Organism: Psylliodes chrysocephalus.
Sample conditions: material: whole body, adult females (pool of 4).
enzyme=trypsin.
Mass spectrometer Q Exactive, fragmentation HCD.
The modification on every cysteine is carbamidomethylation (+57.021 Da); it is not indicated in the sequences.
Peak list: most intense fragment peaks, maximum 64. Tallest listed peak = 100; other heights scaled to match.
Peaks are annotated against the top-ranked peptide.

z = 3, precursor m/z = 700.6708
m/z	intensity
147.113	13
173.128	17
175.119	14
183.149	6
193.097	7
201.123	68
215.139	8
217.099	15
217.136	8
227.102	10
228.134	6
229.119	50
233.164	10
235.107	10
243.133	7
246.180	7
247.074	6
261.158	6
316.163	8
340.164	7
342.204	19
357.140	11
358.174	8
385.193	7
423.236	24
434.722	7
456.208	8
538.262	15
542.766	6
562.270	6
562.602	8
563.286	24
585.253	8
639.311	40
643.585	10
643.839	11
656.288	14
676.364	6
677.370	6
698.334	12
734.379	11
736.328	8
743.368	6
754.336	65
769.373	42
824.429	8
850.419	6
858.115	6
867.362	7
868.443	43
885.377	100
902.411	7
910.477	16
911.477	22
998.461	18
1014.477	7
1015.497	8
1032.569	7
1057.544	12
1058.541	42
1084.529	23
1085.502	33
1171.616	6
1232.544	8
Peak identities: 175.119 = y1 +R; 423.236 = y3 +FT; 538.262 = y4 +D; 639.311 = y5 +T; 754.336 = y6 +D; 885.377 = y7 +M; 998.461 = y8 +I; 1085.502 = y9 +S; 698.334 = b7; 769.373 = b8 +A; 868.443 = b9 +V; 736.328 = y6-H2O; 867.362 = y7-H2O; 1084.529 = b11-H2O; 183.149 = a2; 173.128 = int SI-CO; 201.123 = int SI; 229.119 = int VE; 235.107 = int FS; 247.074 = int MD; 357.140 = int PSGD; 456.208 = int PSGDV; 585.253 = int PSGDVE
Leading candidate: LPSGDVEAVFSIMDTDFTR (99%)
Mods: none; Molecular formula: C92H142N22O32S; Precursor mass error: +1.2 ppm; Matched intensity: 60%; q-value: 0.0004; Protein match: glucose-6-phosphate 1-epimerase (PSYICH_LOCUS4553, A0A9P0G8C8); Measured neutral mass: 2098.991 Da; Order taken from the database: L1-E7, F17-T18